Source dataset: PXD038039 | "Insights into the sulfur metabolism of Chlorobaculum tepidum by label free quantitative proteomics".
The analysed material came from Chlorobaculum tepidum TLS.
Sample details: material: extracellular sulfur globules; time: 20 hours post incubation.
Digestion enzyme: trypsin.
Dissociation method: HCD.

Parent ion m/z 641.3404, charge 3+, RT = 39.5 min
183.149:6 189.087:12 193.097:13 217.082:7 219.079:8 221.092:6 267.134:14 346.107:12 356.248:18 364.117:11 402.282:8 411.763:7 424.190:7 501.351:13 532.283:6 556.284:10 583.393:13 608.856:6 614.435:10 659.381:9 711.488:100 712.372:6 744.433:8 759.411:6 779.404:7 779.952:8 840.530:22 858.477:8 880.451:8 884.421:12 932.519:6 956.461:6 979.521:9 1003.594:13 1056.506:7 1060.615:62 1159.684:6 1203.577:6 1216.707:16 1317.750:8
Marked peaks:
402.282 y3
501.351 y4
614.435 y5
711.488 y6
356.248 y6++
840.530 y7
1003.594 y8
1060.615 y9
1159.684 y10
1216.707 y11
608.856 y11++
1317.750 y12
659.381 y12++
744.433 y14++
779.952 y15++
217.082 b2
364.117 b3
411.763 y7-H2O++
346.107 b3-H2O
189.087 a2
193.097 int GY-CO
219.079 int M[+15.9949]A
221.092 int GY
Assignment: DTM[+15.9949]AGLTGVGYEPLVVRK (prob. 0.99)
PTMs: oxidation on M3
Formula: C84H140N22O27S
Calculated mass: 1920.9979 Da
Error: +0.8 ppm
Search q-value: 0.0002
Protein match: Uncharacterized protein (CT0347, Q8KFH9)
Location: 115-132
Protein's organism: Chlorobaculum tepidum
Neutral mass: 1920.999 Da
Order not fixed by the main ion series: D1-T2, G5-L6, V16-K18
Probably co-isolated: MTTVDGLFTAGDGVGASGHK, charge 3, m/z 640.98; its peaks: y6 556.284, y8 712.372, y10 884.421, y12 1056.506, y13 1203.577